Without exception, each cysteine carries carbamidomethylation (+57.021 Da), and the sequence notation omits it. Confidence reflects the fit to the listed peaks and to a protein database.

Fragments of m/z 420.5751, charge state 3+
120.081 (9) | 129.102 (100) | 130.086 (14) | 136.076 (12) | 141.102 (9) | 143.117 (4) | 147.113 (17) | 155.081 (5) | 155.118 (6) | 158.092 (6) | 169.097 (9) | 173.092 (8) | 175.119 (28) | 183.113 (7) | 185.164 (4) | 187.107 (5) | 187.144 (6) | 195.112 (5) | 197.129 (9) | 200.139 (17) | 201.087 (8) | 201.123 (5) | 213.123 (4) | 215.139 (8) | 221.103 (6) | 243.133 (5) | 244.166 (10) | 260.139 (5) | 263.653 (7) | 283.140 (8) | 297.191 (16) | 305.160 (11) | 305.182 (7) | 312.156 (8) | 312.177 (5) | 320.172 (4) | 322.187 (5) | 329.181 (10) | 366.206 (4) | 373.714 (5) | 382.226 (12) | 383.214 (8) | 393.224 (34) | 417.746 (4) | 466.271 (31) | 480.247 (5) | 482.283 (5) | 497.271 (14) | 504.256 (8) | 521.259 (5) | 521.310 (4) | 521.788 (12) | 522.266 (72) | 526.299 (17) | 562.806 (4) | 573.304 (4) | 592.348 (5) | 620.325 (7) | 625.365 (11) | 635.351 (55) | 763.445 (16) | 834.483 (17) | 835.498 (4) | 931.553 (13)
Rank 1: KAEPAKIEAFR (prob. 0.99)
PTMs: none
Elemental formula: C57H94N16O16
Monoisotopic mass: 1258.7034 Da
Bonds covered: 9 of 10
Taxon: Homo sapiens
Neutral mass: 1258.703 Da
Peak labels:
120.081 (9) <imm(F)> | 129.102 (100) <unassigned> | 130.086 (14) <unassigned> | 136.076 (12) <unassigned> | 141.102 (9) <internal-PA-CO> | 143.117 (4) <unassigned> | 147.113 (17) <unassigned> | 155.081 (5) <unassigned> | 155.118 (6) <unassigned> | 158.092 (6) <y1-NH3> | 169.097 (9) <internal-PA> | 173.092 (8) <internal-AE-CO> | 175.119 (28) <y1> | 183.113 (7) <b2-NH3> | 185.164 (4) <unassigned> | 187.107 (5) <unassigned> | 187.144 (6) <unassigned> | 195.112 (5) <unassigned> | 197.129 (9) <unassigned> | 200.139 (17) <b2> | 201.087 (8) <internal-AE> | 201.123 (5) <unassigned> | 213.123 (4) <unassigned> | 215.139 (8) <internal-IE-CO> | 221.103 (6) <unassigned> | 243.133 (5) <internal-IE> | 244.166 (10) <unassigned> | 260.139 (5) <unassigned> | 263.653 (7) <unassigned> | 283.140 (8) <unassigned> | 297.191 (16) <internal-PAK> | 305.160 (11) <y2-NH3> | 305.182 (7) <unassigned> | 312.156 (8) <b3-NH3> | 312.177 (5) <unassigned> | 320.172 (4) <unassigned> | 322.187 (5) <y2> | 329.181 (10) <b3> | 366.206 (4) <unassigned> | 373.714 (5) <y6-NH3++> | 382.226 (12) <y6++> | 383.214 (8) <unassigned> | 393.224 (34) <y3> | 417.746 (4) <y7++> | 466.271 (31) <y8++> | 480.247 (5) <b5-NH3> | 482.283 (5) <unassigned> | 497.271 (14) <b5> | 504.256 (8) <y4-H2O> | 521.259 (5) <unassigned> | 521.310 (4) <unassigned> | 521.788 (12) <y9-H2O++> | 522.266 (72) <y4> | 526.299 (17) <unassigned> | 562.806 (4) <unassigned> | 573.304 (4) <unassigned> | 592.348 (5) <unassigned> | 620.325 (7) <unassigned> | 625.365 (11) <b6> | 635.351 (55) <y5> | 763.445 (16) <y6> | 834.483 (17) <y7> | 835.498 (4) <unassigned> | 931.553 (13) <unassigned>

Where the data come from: The biological material was derived from Homo sapiens. Sample conditions: clinical group: histologically normal; time: fetal; material: gut; extract: basic reversed-phase peptide fractionation; method: basic reversed-phase fractionation, LTQ Orbitrap Elite; fraction: 02. The technique used to fragment the peptides was HCD.